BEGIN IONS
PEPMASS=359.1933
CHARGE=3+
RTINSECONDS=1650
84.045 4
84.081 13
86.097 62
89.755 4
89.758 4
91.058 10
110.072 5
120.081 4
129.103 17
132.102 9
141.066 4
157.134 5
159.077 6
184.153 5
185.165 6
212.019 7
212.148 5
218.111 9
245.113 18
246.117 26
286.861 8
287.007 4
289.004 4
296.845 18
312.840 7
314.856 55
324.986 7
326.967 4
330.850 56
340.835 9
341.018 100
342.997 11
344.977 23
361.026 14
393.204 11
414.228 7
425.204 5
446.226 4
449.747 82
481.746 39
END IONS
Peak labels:
- y1, 132.102
- y7++, 446.226
- y8++, 481.746
- y7-CH4SO++, 414.228
- y8-CH4SO++, 449.747
- a2, 157.134
- imm L/I, 86.097
Likeliest peptide: IAM[Oxidation]RDRNAL
Estimated probability: 0.90
Mods: oxidation on M3 | Theoretical neutral mass: 1074.5604 Da | Mass error: -2.2 ppm | Matched intensity: 30% | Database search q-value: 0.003 | Observed mass: 1074.558 Da

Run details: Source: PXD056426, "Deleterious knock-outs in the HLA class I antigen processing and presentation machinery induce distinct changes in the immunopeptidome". Material from Homo sapiens was analysed. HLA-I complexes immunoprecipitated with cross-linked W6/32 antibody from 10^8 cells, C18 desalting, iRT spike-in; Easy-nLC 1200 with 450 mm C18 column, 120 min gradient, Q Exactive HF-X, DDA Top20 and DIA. Experimental condition: strain: HAP1; material: cultured cells; extract: HLA class I immunopeptides (W6/32 immunoprecipitation). Proteolytic digestion was not part of the sample preparation. Dissociation method: HCD.